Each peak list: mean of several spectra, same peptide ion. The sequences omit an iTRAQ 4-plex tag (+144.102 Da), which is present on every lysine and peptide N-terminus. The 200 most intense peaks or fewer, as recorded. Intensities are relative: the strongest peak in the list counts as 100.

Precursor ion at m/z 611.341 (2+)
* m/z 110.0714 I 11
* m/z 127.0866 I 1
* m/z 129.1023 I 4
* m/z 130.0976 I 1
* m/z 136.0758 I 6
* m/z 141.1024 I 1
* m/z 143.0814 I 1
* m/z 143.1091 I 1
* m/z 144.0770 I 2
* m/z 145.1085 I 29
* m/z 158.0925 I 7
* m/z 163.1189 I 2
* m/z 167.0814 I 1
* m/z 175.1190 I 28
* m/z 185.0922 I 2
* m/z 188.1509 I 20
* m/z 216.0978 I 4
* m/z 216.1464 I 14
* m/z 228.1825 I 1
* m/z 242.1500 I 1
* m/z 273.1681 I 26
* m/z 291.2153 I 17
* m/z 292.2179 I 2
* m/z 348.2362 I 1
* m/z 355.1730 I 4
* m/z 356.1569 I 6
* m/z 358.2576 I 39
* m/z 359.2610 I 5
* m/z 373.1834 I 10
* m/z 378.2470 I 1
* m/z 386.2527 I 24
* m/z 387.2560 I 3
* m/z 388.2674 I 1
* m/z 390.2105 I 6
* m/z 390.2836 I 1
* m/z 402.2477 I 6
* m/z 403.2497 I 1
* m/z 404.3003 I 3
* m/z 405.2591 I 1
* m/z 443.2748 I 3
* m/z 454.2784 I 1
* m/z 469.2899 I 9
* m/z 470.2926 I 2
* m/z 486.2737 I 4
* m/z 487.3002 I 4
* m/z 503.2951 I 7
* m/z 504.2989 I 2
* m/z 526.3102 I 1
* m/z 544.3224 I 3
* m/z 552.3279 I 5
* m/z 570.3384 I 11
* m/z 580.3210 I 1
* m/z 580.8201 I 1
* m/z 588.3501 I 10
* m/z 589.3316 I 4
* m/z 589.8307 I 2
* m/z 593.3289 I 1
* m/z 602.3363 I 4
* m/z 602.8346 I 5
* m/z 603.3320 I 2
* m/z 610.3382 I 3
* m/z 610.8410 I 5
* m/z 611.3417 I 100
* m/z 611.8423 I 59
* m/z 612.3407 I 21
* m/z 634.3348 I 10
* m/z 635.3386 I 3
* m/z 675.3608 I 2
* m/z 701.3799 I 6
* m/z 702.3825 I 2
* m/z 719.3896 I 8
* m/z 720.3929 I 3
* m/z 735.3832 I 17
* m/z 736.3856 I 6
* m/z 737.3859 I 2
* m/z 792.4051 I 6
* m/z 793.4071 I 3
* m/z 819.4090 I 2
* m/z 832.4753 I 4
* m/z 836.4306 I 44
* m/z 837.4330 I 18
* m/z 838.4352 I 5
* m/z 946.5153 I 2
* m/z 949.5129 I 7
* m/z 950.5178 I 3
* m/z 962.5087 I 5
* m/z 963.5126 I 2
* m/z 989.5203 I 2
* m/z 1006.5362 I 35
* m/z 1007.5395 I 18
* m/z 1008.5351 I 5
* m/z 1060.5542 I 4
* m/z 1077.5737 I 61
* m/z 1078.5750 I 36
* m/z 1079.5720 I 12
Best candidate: AGITTMLNTR, 0.99
Modified residues: only the fixed ones
Theoretical neutral mass: 1220.6669 Da
Explained intensity: 73%
Cleavages seen: 9 of 9
Fragment matches:
145.1085,cleaved tag
158.0925,y1-NH3
175.1190,y1
188.1509,a1
216.0978,int(NT)
216.1464,b1
273.1681,b2
358.2576,a3
359.2610,a3 isotope
373.1834,y3-NH3
386.2527,b3
387.2560,b3 isotope
390.2105,y3
469.2899,b4-H2O
470.2926,b4-H2O isotope
487.3002,b4
503.2951,y4
504.2989,y4 isotope
570.3384,b5-H2O
588.3501,b5
602.3363,precursor-H2O(2+)
602.8346,precursor-H2O(2+) isotope
603.3320,precursor-H2O(2+) 2nd isotope
611.3417,precursor(2+)
611.8423,precursor(2+) isotope
612.3407,precursor(2+) 2nd isotope
634.3348,y5
635.3386,y5 isotope
701.3799,b6-H2O
702.3825,b6-H2O isotope
719.3896,b6
720.3929,b6 isotope
735.3832,y6
736.3856,y6 isotope
737.3859,y6 2nd isotope
819.4090,y7-NH3
832.4753,b7
836.4306,y7
837.4330,y7 isotope
838.4352,y7 2nd isotope
946.5153,b8
949.5129,y8
950.5178,y8 isotope
1006.5362,y9
1007.5395,y9 isotope
1008.5351,y9 2nd isotope

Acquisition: Material from Plasmodium falciparum was analysed. The peptide ions were fragmented by HCD.